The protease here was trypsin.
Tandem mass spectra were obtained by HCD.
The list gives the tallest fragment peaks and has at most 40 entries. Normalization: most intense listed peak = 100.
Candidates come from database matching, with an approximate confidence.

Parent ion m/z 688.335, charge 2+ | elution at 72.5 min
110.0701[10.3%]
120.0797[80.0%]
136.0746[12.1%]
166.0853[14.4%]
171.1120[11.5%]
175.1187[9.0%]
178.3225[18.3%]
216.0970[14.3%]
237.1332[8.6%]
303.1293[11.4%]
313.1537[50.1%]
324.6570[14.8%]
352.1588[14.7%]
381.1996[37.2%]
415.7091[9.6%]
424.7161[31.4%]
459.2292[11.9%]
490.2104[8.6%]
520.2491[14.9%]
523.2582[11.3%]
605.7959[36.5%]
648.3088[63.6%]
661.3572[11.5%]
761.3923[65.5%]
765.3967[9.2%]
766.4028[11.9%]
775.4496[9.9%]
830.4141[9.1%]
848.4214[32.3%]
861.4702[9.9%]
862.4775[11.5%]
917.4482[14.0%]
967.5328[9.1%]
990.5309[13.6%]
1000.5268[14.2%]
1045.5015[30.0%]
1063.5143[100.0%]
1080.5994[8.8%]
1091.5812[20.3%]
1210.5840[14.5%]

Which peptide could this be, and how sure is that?
HVDPAQLSSQFF (confidence 99%)

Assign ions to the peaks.
ion	m/z
y1	166.09
y2	313.15
b2	237.13
b3	352.16
b5	520.25
b6	648.31
b6^2	324.66
b7	761.39
b7^2	381.20
b8	848.42
b8^2	424.72
b10	1063.51
b11	1210.58
b11^2	605.80
b8-18	830.41
b8-18^2	415.71
b9-18	917.45
b9-18^2	459.23
b10-18	1045.50
b10-18^2	523.26
int. SQ	216.10
int. SSQ	303.13
imm(H)	110.07
imm(F)	120.08

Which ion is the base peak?
For m/z 1063.5143, the assignment is b10: the first 10 residues (HVDPAQLSSQ), charge 1+.